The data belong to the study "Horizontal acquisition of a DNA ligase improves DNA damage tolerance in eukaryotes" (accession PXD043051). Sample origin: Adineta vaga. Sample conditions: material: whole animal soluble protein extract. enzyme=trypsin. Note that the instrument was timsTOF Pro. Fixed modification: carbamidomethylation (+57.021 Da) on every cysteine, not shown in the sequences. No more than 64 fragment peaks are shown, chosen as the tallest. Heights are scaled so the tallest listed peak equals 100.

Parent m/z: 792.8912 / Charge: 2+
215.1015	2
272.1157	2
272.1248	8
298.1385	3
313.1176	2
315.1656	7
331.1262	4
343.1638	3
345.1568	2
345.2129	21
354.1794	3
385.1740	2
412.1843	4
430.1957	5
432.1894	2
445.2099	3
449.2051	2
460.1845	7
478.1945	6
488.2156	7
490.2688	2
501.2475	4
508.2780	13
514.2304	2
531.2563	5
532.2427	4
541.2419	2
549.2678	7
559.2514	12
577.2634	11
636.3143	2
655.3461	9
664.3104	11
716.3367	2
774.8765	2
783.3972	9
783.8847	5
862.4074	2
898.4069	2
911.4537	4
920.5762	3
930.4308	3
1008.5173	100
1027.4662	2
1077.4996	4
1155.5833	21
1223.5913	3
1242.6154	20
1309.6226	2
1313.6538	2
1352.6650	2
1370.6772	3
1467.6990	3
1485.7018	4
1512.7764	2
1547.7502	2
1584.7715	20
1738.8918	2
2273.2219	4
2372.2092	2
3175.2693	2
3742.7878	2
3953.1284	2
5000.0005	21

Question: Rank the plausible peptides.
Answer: VDGASFPQQFYPTK
Confidence: confident, 99%

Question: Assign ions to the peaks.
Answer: b2 at 215.1015 | b3 at 272.1248 | a4 at 315.1656 | int(DGAS) at 331.1262 | b4 at 343.1638 | y3 at 345.2129 | int(PQQ) at 354.1794 | b5-18 at 412.1843 | b5 at 430.1957 | y4-18 at 490.2688 | int(FPQQ) at 501.2475 | y4 at 508.2780 | a6 at 549.2678 | b6-18 at 559.2514 | b6 at 577.2634 | y5 at 655.3461 | int(PQQFY) at 664.3104 | y6 at 783.3972 | p-18^2 at 783.8847 | y7 at 911.4537 | b9 at 930.4308 | y8 at 1008.5173 | b10 at 1077.4996 | y9 at 1155.5833 | y10 at 1242.6154 | y11 at 1313.6538 | y12-18 at 1352.6650 | y12 at 1370.6772 | y13-18 at 1467.6990 | y13 at 1485.7018 | p at 1584.7715